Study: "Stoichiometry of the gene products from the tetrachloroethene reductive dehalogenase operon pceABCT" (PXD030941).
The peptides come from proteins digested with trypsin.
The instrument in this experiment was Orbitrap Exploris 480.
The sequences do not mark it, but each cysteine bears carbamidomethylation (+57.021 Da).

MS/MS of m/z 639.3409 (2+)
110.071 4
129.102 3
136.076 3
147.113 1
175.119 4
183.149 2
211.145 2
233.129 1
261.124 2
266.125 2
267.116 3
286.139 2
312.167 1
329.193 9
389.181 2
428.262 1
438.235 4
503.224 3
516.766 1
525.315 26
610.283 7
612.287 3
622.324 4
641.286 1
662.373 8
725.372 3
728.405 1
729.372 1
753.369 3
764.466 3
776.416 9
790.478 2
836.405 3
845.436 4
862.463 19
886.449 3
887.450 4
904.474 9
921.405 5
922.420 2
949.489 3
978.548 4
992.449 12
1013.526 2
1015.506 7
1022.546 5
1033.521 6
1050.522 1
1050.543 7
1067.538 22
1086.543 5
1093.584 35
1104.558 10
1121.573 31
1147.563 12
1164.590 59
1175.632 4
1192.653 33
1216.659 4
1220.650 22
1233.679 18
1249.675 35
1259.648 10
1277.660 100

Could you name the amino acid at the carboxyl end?
Arginine, i.e. R.

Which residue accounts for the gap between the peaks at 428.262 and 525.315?
The gap comes to 97.053. The residue that fits is proline (P), residue mass 97.053.

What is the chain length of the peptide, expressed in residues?
It has 11 residues.

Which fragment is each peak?
175.119 y1, 329.193 y3, 428.262 y4, 525.315 y5, 662.373 y6, 776.416 y7, 904.474 y8, 1067.538 y9, 1164.590 y10, 211.145 b2, 753.369 b6, 949.489 b8, 312.167 y3-NH3, 887.450 y8-NH3, 1147.563 y10-NH3, 1086.543 b10-NH3, 183.149 a2, 725.372 a6, 389.181 internal-PYQ, 503.224 internal-PYQN, 110.071 immonium H, 136.076 immonium Y

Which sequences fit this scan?
IPYQNHPVPGR, secure

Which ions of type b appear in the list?
b2, b6 and b8.

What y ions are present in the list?
y1, y3, y4, y5, y6, y7, y8, y9 and y10.